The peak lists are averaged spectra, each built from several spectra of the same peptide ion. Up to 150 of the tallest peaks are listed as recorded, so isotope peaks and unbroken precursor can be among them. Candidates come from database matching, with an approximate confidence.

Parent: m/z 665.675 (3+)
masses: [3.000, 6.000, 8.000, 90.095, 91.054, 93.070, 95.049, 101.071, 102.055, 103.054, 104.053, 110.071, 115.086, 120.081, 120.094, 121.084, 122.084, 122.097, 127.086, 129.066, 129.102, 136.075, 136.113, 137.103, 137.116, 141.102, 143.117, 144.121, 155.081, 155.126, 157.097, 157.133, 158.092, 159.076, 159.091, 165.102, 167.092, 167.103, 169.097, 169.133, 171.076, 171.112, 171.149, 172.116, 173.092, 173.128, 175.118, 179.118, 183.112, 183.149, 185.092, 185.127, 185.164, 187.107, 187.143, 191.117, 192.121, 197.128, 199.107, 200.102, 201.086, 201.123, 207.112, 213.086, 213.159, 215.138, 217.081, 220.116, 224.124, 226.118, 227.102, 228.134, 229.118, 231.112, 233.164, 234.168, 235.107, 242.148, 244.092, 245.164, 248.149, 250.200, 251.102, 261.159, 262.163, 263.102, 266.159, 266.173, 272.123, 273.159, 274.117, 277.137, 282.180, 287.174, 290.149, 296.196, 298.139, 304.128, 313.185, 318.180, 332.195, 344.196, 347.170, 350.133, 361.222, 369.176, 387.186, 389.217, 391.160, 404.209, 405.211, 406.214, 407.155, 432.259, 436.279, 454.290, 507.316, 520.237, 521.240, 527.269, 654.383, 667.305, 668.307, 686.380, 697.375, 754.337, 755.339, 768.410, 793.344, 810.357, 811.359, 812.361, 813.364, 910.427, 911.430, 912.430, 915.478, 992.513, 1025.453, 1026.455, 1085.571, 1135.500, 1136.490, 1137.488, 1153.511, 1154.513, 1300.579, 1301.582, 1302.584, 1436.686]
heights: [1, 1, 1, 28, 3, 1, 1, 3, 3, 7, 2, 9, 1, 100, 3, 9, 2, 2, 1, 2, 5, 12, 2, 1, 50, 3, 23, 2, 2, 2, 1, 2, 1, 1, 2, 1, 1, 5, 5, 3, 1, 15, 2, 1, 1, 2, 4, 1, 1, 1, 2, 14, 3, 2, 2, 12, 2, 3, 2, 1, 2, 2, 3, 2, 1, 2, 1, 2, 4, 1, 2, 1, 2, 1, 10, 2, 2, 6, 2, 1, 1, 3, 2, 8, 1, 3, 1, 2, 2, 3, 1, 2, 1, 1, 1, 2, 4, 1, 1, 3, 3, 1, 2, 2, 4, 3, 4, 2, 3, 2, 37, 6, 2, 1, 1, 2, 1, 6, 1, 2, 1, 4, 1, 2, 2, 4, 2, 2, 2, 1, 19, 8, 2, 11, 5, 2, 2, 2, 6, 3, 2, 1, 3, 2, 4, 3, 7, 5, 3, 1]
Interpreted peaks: 185.13 = y1 +R[Label:13C(6)15N(4)]; 242.15 = y2 +G; 405.21 = y3 +Y; 520.24 = y4 +D; 667.31 = y5 +F; 754.34 = y6 +S; 811.36 = y7 +G; 910.43 = y8 +V; 1025.45 = y9 +D; 1153.51 = y10 +Q; 1300.58 = y11 +F; 1436.69 = y12 +K[Label:13C(6)15N(2)]; 171.11 = b2 +VA; 318.18 = b3 +F; 389.22 = b4 +A; 793.34 = y7-H2O; 1135.50 = y10-H2O; 1136.49 = y10-NH3; 143.12 = a2; 361.22 = a4; 129.07 = internal AG; 129.10 = internal VG-CO; 157.10 = internal VG; 207.11 = internal SF-CO; 235.11 = internal SF; 244.09 = internal QD; 250.20 = internal LK[Label:13C(6)15N(2)]; 263.10 = internal FD; 272.12 = internal DVG; 290.15 = internal AFA; 347.17 = internal AFAG; 350.13 = internal SFD; 391.16 = internal FQD; 407.16 = internal GSFD; 454.29 = internal GLK[Label:13C(6)15N(2)]F; 527.27 = internal K[Label:13C(6)15N(2)]FQD; 101.07 = immonium Q; 120.08 = immonium F; 136.08 = immonium Y; 121.08 = immonium F isotope; 144.12 = a2 isotope; 172.12 = b2 isotope; 406.21 = y3 isotope; 521.24 = y4 isotope; 668.31 = y5 isotope; 755.34 = y6 isotope; 812.36 = y7 isotope; 813.36 = y7 2nd isotope; 911.43 = y8 isotope; 912.43 = y8 2nd isotope; 1026.46 = y9 isotope; 1137.49 = y10-NH3 isotope; 1154.51 = y10 isotope; 1301.58 = y11 isotope; 1302.58 = y11 2nd isotope
Peptide: VAFAGLK[Label:13C(6)15N(2)]FQDVGSFDYGR[Label:13C(6)15N(4)] [near certain, 99%]
PTMs: a heavy SILAC label on K7 and a heavy SILAC label on R18; Theoretical neutral mass: 1994.0017 Da; Explained intensity: 57%; Taxon: Escherichia coli

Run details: The sample was sourced from Escherichia coli. Tandem mass spectra were obtained by HCD.